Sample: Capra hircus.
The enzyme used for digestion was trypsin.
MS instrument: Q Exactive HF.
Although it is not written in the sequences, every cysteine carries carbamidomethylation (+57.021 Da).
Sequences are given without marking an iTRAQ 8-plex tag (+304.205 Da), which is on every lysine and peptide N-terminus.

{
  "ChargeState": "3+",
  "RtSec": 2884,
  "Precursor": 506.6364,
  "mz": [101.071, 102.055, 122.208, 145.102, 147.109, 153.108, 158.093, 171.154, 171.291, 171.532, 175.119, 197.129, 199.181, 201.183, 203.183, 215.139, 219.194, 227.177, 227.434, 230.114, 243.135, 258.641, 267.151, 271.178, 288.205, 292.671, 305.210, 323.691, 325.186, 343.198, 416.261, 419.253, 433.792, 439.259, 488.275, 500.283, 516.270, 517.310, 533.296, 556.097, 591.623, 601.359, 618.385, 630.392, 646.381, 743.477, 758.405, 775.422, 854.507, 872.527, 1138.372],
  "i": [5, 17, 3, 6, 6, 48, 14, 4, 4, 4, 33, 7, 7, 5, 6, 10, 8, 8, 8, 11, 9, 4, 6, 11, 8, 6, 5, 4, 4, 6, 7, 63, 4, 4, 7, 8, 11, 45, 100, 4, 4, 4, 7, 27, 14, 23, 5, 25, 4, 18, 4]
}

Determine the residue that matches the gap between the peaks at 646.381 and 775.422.
Subtraction gives 129.041, which matches the residue mass of glutamate (E) (129.043).

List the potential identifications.
* NNLELLTQLR (99%)

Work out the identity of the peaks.
mz,ion
533.296,b2+
419.253,b1+
517.310,y4+
175.119,y1+
630.392,y5+
775.422,b4+
743.477,y6+
872.527,y7+
102.055,immonium E
646.381,b3+
158.093,y1-NH3+
230.114,int TQ
516.270,b2-NH3+
271.178,y2-NH3+
215.139,int LT
243.135,int LE
500.283,y4-NH3+
227.177,int LL
288.205,y2+
199.181,int LL-CO
197.129,int LT-H2O
416.261,y3+
618.385,a3+
343.198,int LTQ
101.071,immonium Q
305.210,intact tag
758.405,b4-NH3+
325.186,int LTQ-H2O
854.507,y7-H2O+